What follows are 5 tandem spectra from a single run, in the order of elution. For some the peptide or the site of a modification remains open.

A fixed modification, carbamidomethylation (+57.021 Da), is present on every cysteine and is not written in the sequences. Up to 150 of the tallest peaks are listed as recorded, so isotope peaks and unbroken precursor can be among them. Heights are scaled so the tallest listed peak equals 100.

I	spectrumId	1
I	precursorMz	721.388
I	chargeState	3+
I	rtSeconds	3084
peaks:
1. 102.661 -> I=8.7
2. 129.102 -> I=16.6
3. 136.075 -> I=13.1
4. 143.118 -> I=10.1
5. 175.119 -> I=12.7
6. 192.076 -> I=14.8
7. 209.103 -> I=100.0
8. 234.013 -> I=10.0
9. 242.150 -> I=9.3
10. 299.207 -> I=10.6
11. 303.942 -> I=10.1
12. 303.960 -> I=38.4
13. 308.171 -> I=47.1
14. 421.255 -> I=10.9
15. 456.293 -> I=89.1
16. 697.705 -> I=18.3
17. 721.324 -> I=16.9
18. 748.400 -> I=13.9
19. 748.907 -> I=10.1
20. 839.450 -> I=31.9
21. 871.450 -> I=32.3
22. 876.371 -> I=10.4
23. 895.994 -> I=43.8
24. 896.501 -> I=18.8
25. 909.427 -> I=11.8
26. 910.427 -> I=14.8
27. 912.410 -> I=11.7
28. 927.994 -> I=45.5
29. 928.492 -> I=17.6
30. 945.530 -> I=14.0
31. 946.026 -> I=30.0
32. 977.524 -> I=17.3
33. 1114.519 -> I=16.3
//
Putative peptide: AHVIVM(+15.99)AATNRPNSIDPALR, 90%
Calculated mass: 2161.1426 Da | Share of listed intensity explained: 71% | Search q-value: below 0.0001
Explained peaks: y1 175.119 | b2 209.103 | b3 308.171 | b4 421.255 | y4 456.293 | y19^3+ 697.705 | y14^2+ 748.400 | y14^2+ 13C 748.907 | y16-CH4SO^2+ 839.450 | y16^2+ 871.450 | y17-CH4SO^2+ 895.994 | y17-CH4SO^2+ 13C 896.501 | y17^2+ 927.994 | y17^2+ 13C 928.492 | y18-CH4SO^2+ 945.530 | y18-CH4SO^2+ 13C 946.026 | y18^2+ 977.524

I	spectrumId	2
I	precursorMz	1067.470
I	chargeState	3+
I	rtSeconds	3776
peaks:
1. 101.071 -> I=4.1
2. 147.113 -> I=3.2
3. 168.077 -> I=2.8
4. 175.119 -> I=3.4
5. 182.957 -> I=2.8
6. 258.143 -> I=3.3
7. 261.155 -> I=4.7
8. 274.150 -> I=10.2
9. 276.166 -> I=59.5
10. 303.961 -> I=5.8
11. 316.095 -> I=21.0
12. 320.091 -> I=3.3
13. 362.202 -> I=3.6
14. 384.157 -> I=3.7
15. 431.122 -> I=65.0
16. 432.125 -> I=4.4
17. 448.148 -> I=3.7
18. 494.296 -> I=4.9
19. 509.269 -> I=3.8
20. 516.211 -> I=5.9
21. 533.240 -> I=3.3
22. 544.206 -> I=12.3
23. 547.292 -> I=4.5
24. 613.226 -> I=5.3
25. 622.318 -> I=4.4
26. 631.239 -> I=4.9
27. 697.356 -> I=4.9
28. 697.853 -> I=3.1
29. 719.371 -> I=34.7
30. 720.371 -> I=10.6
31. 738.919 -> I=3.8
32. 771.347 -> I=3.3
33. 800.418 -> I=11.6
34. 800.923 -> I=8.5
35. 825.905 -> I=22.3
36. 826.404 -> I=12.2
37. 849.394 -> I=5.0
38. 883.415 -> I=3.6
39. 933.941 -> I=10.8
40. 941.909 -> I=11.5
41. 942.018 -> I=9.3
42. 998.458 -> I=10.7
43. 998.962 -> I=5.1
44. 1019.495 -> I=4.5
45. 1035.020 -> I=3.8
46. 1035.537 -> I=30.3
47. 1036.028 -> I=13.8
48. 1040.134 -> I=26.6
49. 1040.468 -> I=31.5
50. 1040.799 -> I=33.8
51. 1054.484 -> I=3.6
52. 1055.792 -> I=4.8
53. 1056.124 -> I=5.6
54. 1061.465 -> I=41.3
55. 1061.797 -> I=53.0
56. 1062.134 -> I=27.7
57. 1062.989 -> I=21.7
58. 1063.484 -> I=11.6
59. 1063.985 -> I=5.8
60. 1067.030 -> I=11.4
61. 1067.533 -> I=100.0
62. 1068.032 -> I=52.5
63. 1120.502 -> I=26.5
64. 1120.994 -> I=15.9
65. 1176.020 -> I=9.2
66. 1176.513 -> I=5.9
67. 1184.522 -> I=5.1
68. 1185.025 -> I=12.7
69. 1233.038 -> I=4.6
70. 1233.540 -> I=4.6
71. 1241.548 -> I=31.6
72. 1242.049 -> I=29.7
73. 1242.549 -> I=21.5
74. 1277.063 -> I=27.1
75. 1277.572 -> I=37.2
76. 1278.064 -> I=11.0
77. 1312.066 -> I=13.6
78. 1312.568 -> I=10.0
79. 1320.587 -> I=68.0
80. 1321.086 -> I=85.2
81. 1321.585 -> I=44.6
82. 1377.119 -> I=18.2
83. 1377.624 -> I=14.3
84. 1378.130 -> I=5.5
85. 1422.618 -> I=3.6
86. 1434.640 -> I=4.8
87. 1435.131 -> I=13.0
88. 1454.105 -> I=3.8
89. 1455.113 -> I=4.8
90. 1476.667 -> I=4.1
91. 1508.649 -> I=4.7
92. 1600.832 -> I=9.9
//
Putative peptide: QGM(+15.99)DLSANQDEETDQETFQLEIDRDTR, 99%
Calculated mass: 3199.3848 Da | Share of listed intensity explained: 66% | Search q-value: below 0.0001
Explained peaks: a1 101.071 | b2-H2O 168.077 | y1 175.119 | y4^2+ 274.150 | y2 276.166 | b3-NH3 316.095 | internal GM(+15.99)D 320.091 | b4-NH3 431.122 | b4-NH3 13C 432.125 | b4 448.148 | y8^2+ 509.269 | b5-NH3 544.206 | y4 547.292 | b6-NH3 631.239 | y11^2+ 697.356 | y11^2+ 13C 697.853 | y13^2+ 825.905 | y13^2+ 13C 826.404 | y14^2+ 883.415 | y15^2+ 933.941 | y16^2+ 998.458 | y16^2+ 13C 998.962 | y17-NH3^2+ 1054.484 | prec-H2O^3+ 1061.465 | prec-H2O^3+ 13C 1061.797 | prec-H2O^3+ 13C2 1062.134 | y17^2+ 1062.989 | y17^2+ 13C 1063.484 | y17^2+ 13C2 1063.985 | y18^2+ 1120.502 | y18^2+ 13C 1120.994 | y19-NH3^2+ 1176.020 | y19-NH3^2+ 13C 1176.513 | y19^2+ 1184.522 | y19^2+ 13C 1185.025 | y20-NH3^2+ 1233.038 | y20-NH3^2+ 13C 1233.540 | y20^2+ 1241.548 | y20^2+ 13C 1242.049 | y20^2+ 13C2 1242.549 | y21^2+ 1277.063 | y21^2+ 13C 1277.572 | y21^2+ 13C2 1278.064 | y22-NH3^2+ 1312.066 | y22-NH3^2+ 13C 1312.568 | y22^2+ 1320.587 | y22^2+ 13C 1321.086 | y22^2+ 13C2 1321.585 | y23^2+ 1377.119 | y23^2+ 13C 1377.624 | y23^2+ 13C2 1378.130 | y24^2+ 1434.640 | y24^2+ 13C 1435.131 | b25-H2O^2+ 1454.105

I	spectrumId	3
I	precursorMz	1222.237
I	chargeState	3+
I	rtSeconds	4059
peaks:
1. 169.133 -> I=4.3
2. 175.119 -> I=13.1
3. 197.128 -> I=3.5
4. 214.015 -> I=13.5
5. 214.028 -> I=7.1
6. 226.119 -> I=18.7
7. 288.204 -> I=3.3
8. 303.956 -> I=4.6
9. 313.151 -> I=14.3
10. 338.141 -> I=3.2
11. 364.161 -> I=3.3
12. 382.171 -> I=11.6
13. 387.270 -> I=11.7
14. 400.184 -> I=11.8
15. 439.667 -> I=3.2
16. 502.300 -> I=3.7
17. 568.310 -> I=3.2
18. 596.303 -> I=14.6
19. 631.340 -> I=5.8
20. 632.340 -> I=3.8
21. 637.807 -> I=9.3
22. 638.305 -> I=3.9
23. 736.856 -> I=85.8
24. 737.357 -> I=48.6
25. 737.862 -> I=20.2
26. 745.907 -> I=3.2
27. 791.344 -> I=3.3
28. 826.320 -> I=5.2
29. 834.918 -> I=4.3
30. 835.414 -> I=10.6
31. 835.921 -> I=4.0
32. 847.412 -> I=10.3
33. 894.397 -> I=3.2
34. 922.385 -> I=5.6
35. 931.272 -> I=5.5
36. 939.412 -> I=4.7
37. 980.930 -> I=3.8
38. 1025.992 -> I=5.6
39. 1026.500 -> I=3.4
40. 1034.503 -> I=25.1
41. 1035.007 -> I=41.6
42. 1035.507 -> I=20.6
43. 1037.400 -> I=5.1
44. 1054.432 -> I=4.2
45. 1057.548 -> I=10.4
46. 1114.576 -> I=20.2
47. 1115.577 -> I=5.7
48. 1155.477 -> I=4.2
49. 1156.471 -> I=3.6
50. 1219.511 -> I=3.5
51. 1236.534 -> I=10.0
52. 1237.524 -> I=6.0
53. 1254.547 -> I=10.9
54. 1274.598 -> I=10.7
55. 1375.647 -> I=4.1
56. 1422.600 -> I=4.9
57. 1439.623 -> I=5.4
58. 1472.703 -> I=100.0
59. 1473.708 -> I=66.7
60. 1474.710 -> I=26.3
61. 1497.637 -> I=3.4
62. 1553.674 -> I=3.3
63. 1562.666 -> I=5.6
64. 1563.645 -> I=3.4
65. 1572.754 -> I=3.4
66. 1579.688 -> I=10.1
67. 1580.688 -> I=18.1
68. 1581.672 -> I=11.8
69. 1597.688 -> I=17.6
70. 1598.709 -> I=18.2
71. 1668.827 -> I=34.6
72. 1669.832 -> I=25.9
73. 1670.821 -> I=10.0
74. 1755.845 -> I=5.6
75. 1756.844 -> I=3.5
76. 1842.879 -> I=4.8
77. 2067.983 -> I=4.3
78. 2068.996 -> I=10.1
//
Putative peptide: QNSCHAQLDTVGGAGTPQSSPVPTCGPLTDEDVIR, 99%
Calculated mass: 3663.6893 Da | Share of listed intensity explained: 85% | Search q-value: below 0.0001
Explained peaks: internal PV-CO 169.133 | y1 175.119 | internal PV 197.128 | internal PQ 226.119 | y2 288.204 | internal PQS 313.151 | y3 387.270 | internal PQSS 400.184 | y4 502.300 | internal PQSSPV 596.303 | y5 631.340 | y5 13C 632.340 | y11^2+ 637.807 | y11^2+ 13C 638.305 | y13^2+ 736.856 | y13^2+ 13C 737.357 | y13^2+ 13C2 737.862 | b7 826.320 | y15^2+ 834.918 | y7 847.412 | b8-NH3 922.385 | b8 939.412 | y19-NH3^2+ 1025.992 | y19-NH3^2+ 13C 1026.500 | y19^2+ 1034.503 | y19^2+ 13C 1035.007 | y19^2+ 13C2 1035.507 | b9-NH3 1037.400 | b9 1054.432 | y9 1057.548 | y10 1114.576 | y10 13C 1115.577 | b10 1155.477 | b10 13C 1156.471 | b11-H2O 1236.534 | b11 1254.547 | y11 1274.598 | y12 1375.647 | b14-NH3 1422.600 | b14 1439.623 | y13 1472.703 | y13 13C 1473.708 | y13 13C2 1474.710 | b16-H2O 1579.688 | b16-NH3 1580.688 | b16 1597.688 | y15 1668.827 | y15 13C 1669.832 | y16 1755.845 | y16 13C 1756.844 | y17 1842.879 | y19 2067.983 | y19 13C 2068.996

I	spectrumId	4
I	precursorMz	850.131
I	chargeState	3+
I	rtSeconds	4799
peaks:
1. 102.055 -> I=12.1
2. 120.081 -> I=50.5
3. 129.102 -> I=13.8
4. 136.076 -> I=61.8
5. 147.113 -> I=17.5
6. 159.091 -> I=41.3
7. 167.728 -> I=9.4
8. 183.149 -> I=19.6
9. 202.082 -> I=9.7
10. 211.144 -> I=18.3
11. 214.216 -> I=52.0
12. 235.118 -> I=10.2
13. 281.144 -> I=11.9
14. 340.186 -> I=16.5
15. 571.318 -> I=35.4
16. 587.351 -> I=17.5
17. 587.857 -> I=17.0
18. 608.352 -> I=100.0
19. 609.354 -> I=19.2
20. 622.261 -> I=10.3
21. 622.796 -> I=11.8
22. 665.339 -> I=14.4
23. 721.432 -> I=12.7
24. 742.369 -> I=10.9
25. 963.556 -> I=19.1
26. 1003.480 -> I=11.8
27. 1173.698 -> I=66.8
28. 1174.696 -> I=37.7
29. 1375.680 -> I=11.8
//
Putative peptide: QGSFTIDKPSSNIPIELIPHINK, 60%; else none of these, 40%
Explained peaks: Imm-E 102.055 | Imm-F 120.081 | y1-H2O 129.102 | y1 147.113 | internal IP-CO 183.149 | internal SN 202.082 | internal IP 211.144 | internal PH 235.118 | internal PIE 340.186 | y10^2+ 587.351 | y10^2+ 13C 587.857 | y5 608.352 | y5 13C 609.354 | b12-H2O^2+ 622.796 | y6 721.432 | y8 963.556 | y10 1173.698 | y10 13C 1174.696 | b13 1375.680

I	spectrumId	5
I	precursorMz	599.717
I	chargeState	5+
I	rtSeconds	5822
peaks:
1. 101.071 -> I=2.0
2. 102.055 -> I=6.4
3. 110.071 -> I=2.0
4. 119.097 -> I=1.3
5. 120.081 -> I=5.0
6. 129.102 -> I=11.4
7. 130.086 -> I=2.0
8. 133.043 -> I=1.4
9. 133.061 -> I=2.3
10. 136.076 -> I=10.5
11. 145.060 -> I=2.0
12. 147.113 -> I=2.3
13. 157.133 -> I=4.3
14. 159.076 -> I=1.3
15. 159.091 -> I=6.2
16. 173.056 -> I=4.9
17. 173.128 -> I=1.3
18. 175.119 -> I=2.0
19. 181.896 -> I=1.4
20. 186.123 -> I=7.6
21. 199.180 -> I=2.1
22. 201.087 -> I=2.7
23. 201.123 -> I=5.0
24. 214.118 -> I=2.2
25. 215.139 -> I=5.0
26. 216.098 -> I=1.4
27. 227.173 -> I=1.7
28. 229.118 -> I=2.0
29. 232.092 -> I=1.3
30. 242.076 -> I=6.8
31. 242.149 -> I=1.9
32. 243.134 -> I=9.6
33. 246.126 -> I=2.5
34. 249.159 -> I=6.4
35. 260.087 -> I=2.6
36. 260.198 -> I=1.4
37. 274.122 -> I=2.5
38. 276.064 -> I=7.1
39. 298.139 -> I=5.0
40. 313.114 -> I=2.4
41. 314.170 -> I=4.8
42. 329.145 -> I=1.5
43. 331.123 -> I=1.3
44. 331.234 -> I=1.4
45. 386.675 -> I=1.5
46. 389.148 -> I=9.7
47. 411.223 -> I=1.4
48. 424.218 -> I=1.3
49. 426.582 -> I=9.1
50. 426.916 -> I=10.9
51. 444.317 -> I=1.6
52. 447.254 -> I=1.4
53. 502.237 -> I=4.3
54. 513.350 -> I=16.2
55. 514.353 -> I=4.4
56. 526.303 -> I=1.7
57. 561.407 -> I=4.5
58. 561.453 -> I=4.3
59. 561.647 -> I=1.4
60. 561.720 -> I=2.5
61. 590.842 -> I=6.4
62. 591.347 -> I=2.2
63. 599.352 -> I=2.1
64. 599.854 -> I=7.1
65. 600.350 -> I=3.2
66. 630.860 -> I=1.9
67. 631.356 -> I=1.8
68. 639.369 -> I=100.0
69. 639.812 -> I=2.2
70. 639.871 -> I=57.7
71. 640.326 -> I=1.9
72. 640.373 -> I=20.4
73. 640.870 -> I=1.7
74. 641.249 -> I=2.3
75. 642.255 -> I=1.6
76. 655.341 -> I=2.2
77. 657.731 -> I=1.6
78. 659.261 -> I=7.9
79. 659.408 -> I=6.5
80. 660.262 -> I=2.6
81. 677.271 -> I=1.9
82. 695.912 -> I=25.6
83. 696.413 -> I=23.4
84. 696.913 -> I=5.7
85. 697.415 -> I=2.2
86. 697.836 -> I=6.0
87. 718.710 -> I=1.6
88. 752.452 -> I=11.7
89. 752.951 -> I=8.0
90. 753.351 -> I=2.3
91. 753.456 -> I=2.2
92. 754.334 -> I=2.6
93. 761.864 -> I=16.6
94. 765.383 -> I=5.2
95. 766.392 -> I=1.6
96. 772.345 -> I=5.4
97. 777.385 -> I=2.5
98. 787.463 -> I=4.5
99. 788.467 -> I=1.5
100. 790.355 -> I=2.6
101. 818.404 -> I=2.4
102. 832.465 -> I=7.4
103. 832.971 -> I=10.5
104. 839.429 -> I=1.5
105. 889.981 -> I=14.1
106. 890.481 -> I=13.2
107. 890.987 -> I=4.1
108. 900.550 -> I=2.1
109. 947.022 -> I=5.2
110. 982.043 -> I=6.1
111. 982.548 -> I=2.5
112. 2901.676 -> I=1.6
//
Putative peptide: DGSASGTTLLEALDCILPPTRPTDKPLR, 99%
Calculated mass: 2993.5492 Da | Share of listed intensity explained: 71% | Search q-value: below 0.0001
Explained peaks: Imm-E 102.055 | Imm-C(cam) 133.043 | a2 145.060 | internal SA 159.076 | b2 173.056 | y1 175.119 | internal LL-CO 199.180 | internal EA 201.087 | internal LD-CO 201.123 | internal TL 215.139 | internal GSA 216.098 | internal LL 227.173 | internal LD 229.118 | a3 232.092 | b3-H2O 242.076 | internal LE 243.134 | internal CI-CO 246.126 | b3 260.087 | internal CI 274.122 | internal DC 276.064 | b4-H2O 313.114 | internal LEA 314.170 | b4 331.123 | internal LDC 389.148 | y11^3+ 426.582 | y11^3+ 13C 426.916 | y4 513.350 | y4 13C 514.353 | y10^2+ 590.842 | y10^2+ 13C 591.347 | y11-NH3^2+ 630.860 | y11-NH3^2+ 13C 631.356 | y11^2+ 639.369 | y11^2+ 13C 639.871 | y11^2+ 13C2 640.373 | y11^2+ 13C3 640.870 | b8-H2O 659.261 | b8-H2O 13C 660.262 | b8 677.271 | y12^2+ 695.912 | y12^2+ 13C 696.413 | y12^2+ 13C2 696.913 | y12^2+ 13C3 697.415 | y13^2+ 752.452 | y13^2+ 13C 752.951 | y13^2+ 13C2 753.456 | b9-H2O 772.345 | b9 790.355 | y14^2+ 832.465 | y14^2+ 13C 832.971 | y15^2+ 889.981 | y15^2+ 13C 890.481 | y15^2+ 13C2 890.987 | y17^2+ 982.043 | y17^2+ 13C 982.548

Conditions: Species: Mus musculus. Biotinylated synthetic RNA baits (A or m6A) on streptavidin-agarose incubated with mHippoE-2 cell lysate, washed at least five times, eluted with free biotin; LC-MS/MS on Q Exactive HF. Experimental condition: strain: mHippoE-2; material: hippocampal cell line lysate; extract: RNA pulldown, streptavidin-agarose, biotin elution. Proteins were subjected to digestion with trypsin. Tandem mass spectra were obtained on Q Exactive HF.